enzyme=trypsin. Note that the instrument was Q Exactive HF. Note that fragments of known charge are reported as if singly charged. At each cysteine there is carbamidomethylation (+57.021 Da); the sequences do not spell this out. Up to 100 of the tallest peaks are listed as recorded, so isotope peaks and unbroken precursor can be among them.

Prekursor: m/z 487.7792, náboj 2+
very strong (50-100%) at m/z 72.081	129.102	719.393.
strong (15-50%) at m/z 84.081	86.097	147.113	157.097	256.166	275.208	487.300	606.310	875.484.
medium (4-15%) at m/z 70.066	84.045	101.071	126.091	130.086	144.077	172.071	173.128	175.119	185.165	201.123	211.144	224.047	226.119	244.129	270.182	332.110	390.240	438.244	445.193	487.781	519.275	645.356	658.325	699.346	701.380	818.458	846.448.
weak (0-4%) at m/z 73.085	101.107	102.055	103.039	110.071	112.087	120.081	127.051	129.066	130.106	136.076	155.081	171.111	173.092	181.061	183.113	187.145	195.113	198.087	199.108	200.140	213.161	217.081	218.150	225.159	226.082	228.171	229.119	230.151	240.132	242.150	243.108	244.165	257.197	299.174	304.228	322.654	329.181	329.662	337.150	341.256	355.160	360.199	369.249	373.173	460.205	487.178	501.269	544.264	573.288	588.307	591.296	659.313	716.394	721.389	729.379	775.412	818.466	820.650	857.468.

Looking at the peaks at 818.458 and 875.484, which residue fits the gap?
The residue matching the gap of 57.026 is glycine (G), residue mass 57.021.

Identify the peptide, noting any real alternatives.
VGVLSEDKK [99%]

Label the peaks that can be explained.
147.113 y1 | 275.208 y2 | 519.275 y4 | 606.310 y5 | 719.393 y6 | 360.199 y6 2+ | 818.458 y7 | 875.484 y8 | 438.244 y8 2+ | 157.097 b2 | 256.166 b3 | 369.249 b4 | 130.086 y1-NH3 | 257.197 y2-H2O | 501.269 y4-H2O | 701.380 y6-H2O | 857.468 y8-H2O | 129.102 a2 | 228.171 a3 | 341.256 a4 | 487.781 precursor 2+ | 173.128 LS-CO internal | 183.113 LS-H2O internal | 185.165 VL-CO internal | 201.123 LS internal | 213.161 VL internal | 217.081 SE internal | 244.129 DK internal | 270.182 GVL internal | 332.110 SED internal | 355.160 EDK-H2O internal | 373.173 EDK internal | 445.193 LSED internal | 460.205 SEDK internal | 72.081 imm V | 84.045 imm E-H2O | 84.081 imm K-NH3 | 86.097 imm L/I | 101.107 imm K | 102.055 imm E | 73.085 imm V 13C | 130.106 a2 13C

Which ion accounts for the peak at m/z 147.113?
m/z 147.113 is y1: the last residue (K), charge 1+.